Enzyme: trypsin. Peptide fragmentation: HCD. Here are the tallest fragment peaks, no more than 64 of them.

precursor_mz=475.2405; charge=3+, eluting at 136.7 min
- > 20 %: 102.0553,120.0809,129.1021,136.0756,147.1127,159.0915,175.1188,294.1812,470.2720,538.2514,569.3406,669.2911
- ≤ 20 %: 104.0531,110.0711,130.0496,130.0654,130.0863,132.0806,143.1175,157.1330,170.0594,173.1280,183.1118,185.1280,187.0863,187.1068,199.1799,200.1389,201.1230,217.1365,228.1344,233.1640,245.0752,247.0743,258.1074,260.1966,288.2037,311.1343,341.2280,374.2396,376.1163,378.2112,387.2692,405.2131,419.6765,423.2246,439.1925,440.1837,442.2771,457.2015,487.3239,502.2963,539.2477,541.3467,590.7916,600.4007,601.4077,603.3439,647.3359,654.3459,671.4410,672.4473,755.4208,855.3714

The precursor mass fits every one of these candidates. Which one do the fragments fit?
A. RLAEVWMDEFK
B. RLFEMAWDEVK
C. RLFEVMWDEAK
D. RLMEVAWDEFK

Choice A (RLAEVWMDEFK). A count of matched b and y ions gives 11 for A, 1 for B, 1 for C and 5 for D.

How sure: 99%
Marked peaks: [(147.1127, "y1"), (294.1812, "y2"), (423.2246, "y3"), (538.2514, "y4"), (669.2911, "y5"), (855.3714, "y6"), (341.2280, "b3"), (470.2720, "b4"), (569.3406, "b5"), (755.4208, "b6"), (378.2112, "b6²⁺"), (129.1021, "y1-H2O"), (130.0863, "y1-NH3"), (405.2131, "y3-H2O"), (419.6765, "y6-NH3²⁺"), (442.2771, "a4"), (541.3467, "a5"), (157.1330, "int. LA-CO"), (185.1280, "int. LA"), (245.0752, "int. DE"), (247.0743, "int. MD"), (376.1163, "int. MDE"), (102.0553, "imm E"), (104.0531, "imm M"), (120.0809, "imm F"), (159.0915, "imm W")]